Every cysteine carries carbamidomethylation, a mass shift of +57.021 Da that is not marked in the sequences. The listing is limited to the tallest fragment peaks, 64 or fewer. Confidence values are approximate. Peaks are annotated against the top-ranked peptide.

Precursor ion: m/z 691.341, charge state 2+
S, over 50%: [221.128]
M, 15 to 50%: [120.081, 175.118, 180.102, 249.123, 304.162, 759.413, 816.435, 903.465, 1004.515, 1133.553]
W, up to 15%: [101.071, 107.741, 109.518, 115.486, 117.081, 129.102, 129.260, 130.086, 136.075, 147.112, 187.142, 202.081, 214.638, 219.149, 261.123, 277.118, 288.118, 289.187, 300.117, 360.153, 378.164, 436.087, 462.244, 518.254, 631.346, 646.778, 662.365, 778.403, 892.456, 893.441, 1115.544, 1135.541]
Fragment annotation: 175.118 -> y(1), 462.244 -> y(3), 662.365 -> y(5), 759.413 -> y(6), 816.435 -> y(7), 903.465 -> y(8), 1004.515 -> y(9), 1133.553 -> y(10), 249.123 -> b(2), 378.164 -> b(3), 1115.544 -> y(10)-H2O, 360.153 -> b(3)-H2O, 221.128 -> a(2), 277.118 -> int. FE, 120.081 -> imm(F)
Match: TFETSGPSLWTR, probability 0.99
Molecular formula: C62H92N16O20
Calculated monoisotopic mass: 1380.6674 Da
Cleavages seen: 8 of 11
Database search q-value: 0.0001
Protein's organism: Aspergillus brasiliensis
Precursor neutral mass: 1380.667 Da
Order not shown by the fragments: T1-F2, S8-L9, W10-T11

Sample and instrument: Derived from Aspergillus brasiliensis CBS 101740. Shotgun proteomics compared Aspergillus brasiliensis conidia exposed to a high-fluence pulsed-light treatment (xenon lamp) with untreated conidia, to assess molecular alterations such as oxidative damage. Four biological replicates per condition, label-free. Recorded for this sample: strain: CBS 101740; material: conidia; treatment: untreated control; dose: 0 J/cm2. Digestion enzyme: trypsin. Source instrument: Q Exactive HF.